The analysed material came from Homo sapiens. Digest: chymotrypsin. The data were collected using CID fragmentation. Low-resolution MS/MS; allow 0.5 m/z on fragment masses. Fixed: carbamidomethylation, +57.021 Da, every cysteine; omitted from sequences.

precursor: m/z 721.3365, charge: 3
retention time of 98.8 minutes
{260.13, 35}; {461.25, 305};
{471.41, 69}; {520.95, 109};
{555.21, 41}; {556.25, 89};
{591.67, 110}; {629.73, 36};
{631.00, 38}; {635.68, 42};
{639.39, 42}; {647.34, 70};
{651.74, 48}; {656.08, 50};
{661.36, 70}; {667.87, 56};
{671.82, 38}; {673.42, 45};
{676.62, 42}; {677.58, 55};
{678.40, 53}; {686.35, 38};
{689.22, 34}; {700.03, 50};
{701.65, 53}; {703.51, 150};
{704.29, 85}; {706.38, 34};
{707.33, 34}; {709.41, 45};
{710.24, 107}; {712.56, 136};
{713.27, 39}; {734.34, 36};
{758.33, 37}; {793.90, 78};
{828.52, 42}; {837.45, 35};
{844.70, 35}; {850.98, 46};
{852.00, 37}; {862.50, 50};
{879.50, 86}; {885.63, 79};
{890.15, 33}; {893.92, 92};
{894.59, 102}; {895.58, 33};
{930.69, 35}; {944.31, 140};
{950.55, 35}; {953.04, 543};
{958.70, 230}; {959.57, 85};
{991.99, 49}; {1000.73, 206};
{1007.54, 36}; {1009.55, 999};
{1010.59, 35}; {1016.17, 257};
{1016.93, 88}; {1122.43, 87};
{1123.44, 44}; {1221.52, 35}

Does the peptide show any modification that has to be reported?
Yes. Modification list: oxidation on M12.

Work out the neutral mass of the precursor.
A neutral mass of 2160.988 Da follows from (m/z − 1.00728) × 3.

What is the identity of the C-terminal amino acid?
Leucine or isoleucine, symbol L/I.

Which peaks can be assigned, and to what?
- y6, 647.34
- y10, 1122.43
- y11, 1221.52
- b6, 686.35
- b8, 828.52
- b10^2, 520.95
- b14^2, 758.33
- b17^2, 893.92
- b18^2, 958.70
- b19^2, 1016.17
- y10 M+1, 1123.44

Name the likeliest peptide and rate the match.
GKDQQEAALVDM(+15.99)VNDGVEDL - 0.99

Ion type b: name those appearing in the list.
b6, b8, b10, b14, b17, b18 and b19.

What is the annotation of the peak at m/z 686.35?
The m/z 686.35 peak is b6, meaning the first 6 residues (GKDQQE), charge 1+.

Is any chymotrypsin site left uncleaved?
missed=1; after L9.